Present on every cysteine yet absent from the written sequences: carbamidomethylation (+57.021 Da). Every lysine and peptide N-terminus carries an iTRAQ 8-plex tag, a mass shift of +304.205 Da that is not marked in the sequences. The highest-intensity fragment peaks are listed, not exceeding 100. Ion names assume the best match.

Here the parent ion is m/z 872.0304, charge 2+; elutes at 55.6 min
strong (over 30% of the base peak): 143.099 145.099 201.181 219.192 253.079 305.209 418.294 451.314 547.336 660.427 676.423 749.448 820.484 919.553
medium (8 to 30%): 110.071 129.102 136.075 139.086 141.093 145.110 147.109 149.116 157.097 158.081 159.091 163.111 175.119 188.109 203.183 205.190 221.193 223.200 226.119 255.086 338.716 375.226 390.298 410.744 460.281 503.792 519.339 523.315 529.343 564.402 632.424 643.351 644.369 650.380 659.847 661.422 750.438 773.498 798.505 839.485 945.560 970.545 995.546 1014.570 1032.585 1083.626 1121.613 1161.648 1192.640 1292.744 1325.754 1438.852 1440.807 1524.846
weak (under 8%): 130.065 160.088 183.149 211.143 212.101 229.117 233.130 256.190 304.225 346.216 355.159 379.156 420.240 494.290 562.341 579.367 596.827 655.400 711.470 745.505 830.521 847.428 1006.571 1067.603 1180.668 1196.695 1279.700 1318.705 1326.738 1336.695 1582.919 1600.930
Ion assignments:
451.314: y(1) +K
564.402: y(2) +L
711.470: y(3) +F
798.505: y(4) +S
970.545: y(6) +GD
1083.626: y(7) +L
1196.695: y(8) +L
1325.754: y(9) +E
418.294: b(1) +L
547.336: b(2) +E
660.427: b(3) +L
773.498: b(4) +L
830.521: b(5) +G
945.560: b(6) +D
1032.585: b(7) +S
1292.744: b(9) +FL
1014.570: b(7)-H2O
1161.648: b(8)-H2O
390.298: a(1)
519.339: a(2)
632.424: a(3)
745.505: a(4)
305.209: tag ion
Proposed peptides:
1) LELLGDSFLK 0.99
Chemical formula: C67[13C]14H135N17[15N]2O22
Theoretical neutral mass: 1742.0439 Da
Mass error: +1.3 ppm
Cleavages seen: 9 of 9
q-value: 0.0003
Measured neutral mass: 1742.046 Da

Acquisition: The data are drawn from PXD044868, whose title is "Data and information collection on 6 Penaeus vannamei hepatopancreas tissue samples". Sample: Penaeus vannamei. Digestion enzyme: trypsin. Acquisition was done on Q Exactive HF.